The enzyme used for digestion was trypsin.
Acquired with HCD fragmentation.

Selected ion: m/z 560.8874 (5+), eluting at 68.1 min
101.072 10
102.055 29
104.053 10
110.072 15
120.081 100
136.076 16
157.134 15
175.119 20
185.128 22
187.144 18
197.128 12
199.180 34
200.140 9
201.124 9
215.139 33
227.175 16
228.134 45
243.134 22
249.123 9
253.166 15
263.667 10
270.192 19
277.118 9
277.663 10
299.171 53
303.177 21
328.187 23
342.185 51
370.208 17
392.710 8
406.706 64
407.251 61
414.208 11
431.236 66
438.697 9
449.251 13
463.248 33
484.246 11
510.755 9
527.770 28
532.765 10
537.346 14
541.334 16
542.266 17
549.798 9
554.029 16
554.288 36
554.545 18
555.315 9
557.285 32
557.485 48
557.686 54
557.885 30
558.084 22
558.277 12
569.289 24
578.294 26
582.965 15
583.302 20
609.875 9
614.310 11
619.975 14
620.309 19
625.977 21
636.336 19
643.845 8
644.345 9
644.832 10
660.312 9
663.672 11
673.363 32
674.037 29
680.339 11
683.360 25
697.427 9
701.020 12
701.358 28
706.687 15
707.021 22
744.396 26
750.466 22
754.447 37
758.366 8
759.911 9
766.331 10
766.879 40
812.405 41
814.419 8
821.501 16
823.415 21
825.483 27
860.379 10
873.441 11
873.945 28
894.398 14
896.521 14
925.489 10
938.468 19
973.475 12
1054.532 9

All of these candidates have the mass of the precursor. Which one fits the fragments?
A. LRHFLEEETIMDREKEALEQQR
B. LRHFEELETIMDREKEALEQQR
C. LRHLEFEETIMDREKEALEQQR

B. Count of matched b and y ions: 22 for A, 28 for B and 21 for C.

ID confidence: secure
Fragment annotation: immonium Q = 101.072 | immonium E = 102.055 | immonium M = 104.053 | immonium H = 110.072 | immonium F = 120.081 | int(AL-CO) = 157.134 | y1 = 175.119 | int(AL) = 185.128 | int(TI-CO) = 187.144 | int(TI-H2O) = 197.128 | int(TI) = 215.139 | int(EL) = 243.134 | int(FE-CO) = 249.123 | b2-NH3 = 253.166 | b2 = 270.192 | int(FE) = 277.118 | b4(2+) = 277.663 | y2 = 303.177 | b5(2+) = 342.185 | b6(2+) = 406.706 | b3 = 407.251 | y3-NH3 = 414.208 | y3 = 431.236 | b7(2+) = 463.248 | b8(2+) = 527.770 | y4-H2O = 542.266 | prec-H2O(5+) = 557.285 | prec-NH3(5+) = 557.485 | prec-NH3(5+) M+1 = 557.686 | prec-NH3(5+) M+2 = 557.885 | prec-NH3(5+) M+3 = 558.084 | b9-H2O(2+) = 569.289 | b9(2+) = 578.294 | y14(3+) = 582.965 | y14(3+) M+1 = 583.302 | y15(3+) = 625.977 | y10(2+) = 643.845 | y10(2+) M+1 = 644.345 | y16(3+) = 663.672 | y5 = 673.363 | b5 = 683.360 | y11(2+) = 701.358 | y17(3+) = 706.687 | y17(3+) M+1 = 707.021 | y6 = 744.396 | y12-NH3(2+) = 758.366 | y12(2+) = 766.879 | b6 = 812.405 | y13-H2O(2+) = 814.419 | y13(2+) = 823.415 | y7 = 873.441 | y14(2+) = 873.945 | b7 = 925.489 | y15(2+) = 938.468 | b8 = 1054.532